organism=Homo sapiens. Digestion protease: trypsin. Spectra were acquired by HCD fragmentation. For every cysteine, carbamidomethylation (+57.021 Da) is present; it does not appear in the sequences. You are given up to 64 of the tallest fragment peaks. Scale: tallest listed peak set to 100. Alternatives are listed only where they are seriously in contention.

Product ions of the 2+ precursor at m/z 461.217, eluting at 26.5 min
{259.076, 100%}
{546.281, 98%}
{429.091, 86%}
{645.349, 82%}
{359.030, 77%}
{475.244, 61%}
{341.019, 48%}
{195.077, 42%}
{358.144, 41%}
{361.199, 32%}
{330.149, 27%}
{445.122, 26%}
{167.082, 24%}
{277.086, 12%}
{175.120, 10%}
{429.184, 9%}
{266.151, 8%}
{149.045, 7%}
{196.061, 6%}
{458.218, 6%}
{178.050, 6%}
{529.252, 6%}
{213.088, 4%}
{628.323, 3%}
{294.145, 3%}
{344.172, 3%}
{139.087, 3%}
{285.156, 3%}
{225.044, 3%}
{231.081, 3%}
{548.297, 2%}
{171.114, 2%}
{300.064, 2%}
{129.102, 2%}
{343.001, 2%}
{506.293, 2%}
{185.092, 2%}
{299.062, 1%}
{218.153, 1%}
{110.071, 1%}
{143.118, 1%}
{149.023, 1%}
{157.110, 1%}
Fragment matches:
b2-H2O: 259.076
y4: 546.281
y5: 645.349
y3: 475.244
b3-H2O: 358.144
y2: 361.199
b2: 277.086
y1: 175.120
b4-H2O: 429.184
y3-NH3: 458.218
y4-NH3: 529.252
b2-CH4SO: 213.088
y5-NH3: 628.323
y2-NH3: 344.172
int(VAN): 285.156
int(VA): 171.114
int(VA-CO): 143.118
y1-H2O: 157.110
Ranking: {"EM[Oxidation]VANWR": "confident, 99%"}
Modified residues: oxidation on M2
Calculated mass: 920.4174 Da
Backbone bonds with an ion: 5 of 6
Protein: Ral GTPase-activating protein subunit beta (RALGAPB, Q86X10)